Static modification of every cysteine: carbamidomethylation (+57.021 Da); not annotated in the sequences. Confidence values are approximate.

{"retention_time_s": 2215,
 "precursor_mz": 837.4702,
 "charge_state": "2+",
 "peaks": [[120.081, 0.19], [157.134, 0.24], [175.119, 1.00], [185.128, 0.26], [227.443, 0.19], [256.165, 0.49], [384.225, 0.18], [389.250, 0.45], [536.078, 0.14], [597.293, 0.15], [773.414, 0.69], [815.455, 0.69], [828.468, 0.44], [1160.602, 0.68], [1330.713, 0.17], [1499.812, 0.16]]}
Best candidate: ALAAGITFRPASETIR
Conf.: 90%
Chemical formula: C74H124N22O22 | Monoisotopic mass: 1672.9261 Da | Error: -0.1 ppm | Intensity explained: 81% | Bond coverage: 6 of 15 | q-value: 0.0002 | Source protein: NAD dependent epimerase/dehydratase family (MXAN_0533, Q1DEX1)
Assigned peaks:
* 175.119 = y1
* 773.414 = y7
* 1160.602 = y10-NH3
* 256.165 = b3
* 389.250 = y3
* 828.468 = p-H2O²⁺
* 185.128 = b2
* 157.134 = a2
* 120.081 = imm F
* 384.225 = b5
* 1330.713 = y12-NH3
* 1499.812 = b15

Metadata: Sample species: Myxococcus xanthus DK 1622. Recorded for this sample: strain: DK1622 derivative. Protease for the digest: trypsin. Acquisition was done on Q Exactive.